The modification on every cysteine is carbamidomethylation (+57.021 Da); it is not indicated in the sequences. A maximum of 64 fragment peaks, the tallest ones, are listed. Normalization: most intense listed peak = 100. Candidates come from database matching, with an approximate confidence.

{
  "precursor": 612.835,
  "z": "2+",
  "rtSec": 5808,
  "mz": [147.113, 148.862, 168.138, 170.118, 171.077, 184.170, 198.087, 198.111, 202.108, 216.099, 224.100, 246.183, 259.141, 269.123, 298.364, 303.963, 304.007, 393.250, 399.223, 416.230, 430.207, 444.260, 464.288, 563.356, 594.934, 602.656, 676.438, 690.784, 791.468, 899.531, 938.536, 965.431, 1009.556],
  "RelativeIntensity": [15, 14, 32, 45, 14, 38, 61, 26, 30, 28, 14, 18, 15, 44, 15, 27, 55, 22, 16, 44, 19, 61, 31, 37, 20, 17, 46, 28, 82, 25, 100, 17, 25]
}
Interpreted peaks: y(1) 147.11, b(3)-H2O 198.09, b(3) 216.10, y(2) 246.18, b(4)-H2O 269.12, y(3) 393.25, internal DLVA 399.22, y(4) 464.29, y(5) 563.36, y(6) 676.44, y(7) 791.47, y(8) 938.54
Candidate: AGSAFDLVAFVK (99%)
Elemental formula: C58H89N13O16
Theoretical neutral mass: 1223.6550 Da
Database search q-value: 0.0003
Protein: Synaptogyrin (syngr3b, A7E288)
Residues: 12-23
Species: Danio rerio
Order not fixed by the main ion series: A1-S3

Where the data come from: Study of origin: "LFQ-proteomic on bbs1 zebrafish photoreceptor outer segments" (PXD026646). The specimen is from Danio rerio. Outer segments isolated from dissected retinae, sucrose gradient enrichment, iST kit digestion (trypsin), iRT spike-in; nanoLC C18 (M-Class) on Q Exactive HF-X, DDA top20 HCD, label-free quantification. The digestion used trypsin. Dissociation method: HCD.